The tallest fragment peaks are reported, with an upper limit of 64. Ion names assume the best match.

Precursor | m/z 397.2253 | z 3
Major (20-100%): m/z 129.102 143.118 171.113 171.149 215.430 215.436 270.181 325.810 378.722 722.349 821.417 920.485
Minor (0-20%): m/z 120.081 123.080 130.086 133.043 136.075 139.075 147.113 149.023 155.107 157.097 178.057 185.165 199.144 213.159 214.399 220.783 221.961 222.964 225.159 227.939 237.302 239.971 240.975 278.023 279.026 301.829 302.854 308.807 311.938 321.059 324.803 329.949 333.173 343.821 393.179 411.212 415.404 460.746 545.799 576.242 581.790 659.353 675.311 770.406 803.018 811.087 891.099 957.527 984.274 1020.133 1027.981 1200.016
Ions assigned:
  147.11 y1
  393.18 y3
  722.35 y6
  821.42 y7
  411.21 y7++
  920.49 y8
  460.75 y8++
  545.80 y10++
  157.10 b2
  270.18 b3
  130.09 y1-NH3
  129.10 a2
Peptide: VGIVVSNKMDK [almost certain, 99%]
Monoisotopic mass: 1188.6536 Da
Bond coverage: 7 of 10
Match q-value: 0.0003
Protein match: Small ribosomal subunit protein uS17 (rpsQ, P73311)
Position in protein: 7-17
Protein's organism: Synechocystis sp.

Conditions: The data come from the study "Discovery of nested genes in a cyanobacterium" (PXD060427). Sample species: Synechocystis sp. PCC 6803. The study combined ribosome profiling and deep proteomics to identify nested genes in the cyanobacterium Synechocystis sp. PCC 6803. FLAG-tagged proteins, including nested-gene products and their host-gene products, with sfGFP-FLAG as control, were expressed from a rhamnose-inducible plasmid and subjected to anti-FLAG co-immunoprecipitation in triplicate. Sample details: strain: PCC 6803 wild type; material: cells; genotype: wild type carrying rhamnose-inducible FLAG-tagged protein plasmid; medium: CD medium, high-density cultivation; time: 24 h after rhamnose induction; extract: anti-FLAG co-immunoprecipitation eluate. Proteins were digested with trypsin. Run on Q Exactive HF. Multiply charged fragments may be listed at their singly charged m/z, since the data were charge-deconvoluted.